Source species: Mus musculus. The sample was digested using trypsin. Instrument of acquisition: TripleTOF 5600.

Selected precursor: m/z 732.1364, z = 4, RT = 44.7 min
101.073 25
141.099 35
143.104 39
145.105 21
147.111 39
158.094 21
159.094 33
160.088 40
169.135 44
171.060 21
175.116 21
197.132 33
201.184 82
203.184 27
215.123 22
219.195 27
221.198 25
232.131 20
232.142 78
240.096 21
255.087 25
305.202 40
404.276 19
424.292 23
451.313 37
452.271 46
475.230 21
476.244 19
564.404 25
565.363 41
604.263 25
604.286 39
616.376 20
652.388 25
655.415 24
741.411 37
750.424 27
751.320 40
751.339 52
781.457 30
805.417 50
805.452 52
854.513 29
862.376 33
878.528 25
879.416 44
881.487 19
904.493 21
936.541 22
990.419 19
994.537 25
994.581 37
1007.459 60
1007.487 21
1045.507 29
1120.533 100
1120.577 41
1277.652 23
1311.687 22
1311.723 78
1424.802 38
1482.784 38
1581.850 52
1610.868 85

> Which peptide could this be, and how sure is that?
[iTRAQ8plex]-FLPYRDTNLGQPVIQQFEQDGR
P(correct): 99%

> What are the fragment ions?
y9 = 1120.533, y2 = 232.142, y8 = 1007.459, y6 = 751.339, b2 = 565.363, b9 = 1424.802, b10++ = 741.411, y7-NH3 = 862.376, imm Q = 101.073, y5 = 604.263, a1 = 424.292, b8 = 1311.687, y1-NH3 = 158.094, y1 = 175.116, y4 = 475.230, y8-NH3 = 990.419

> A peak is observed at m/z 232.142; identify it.
m/z 232.142 is due to y2, that is, the last 2 residues (GR), charge 1+.

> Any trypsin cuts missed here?
1: after R5.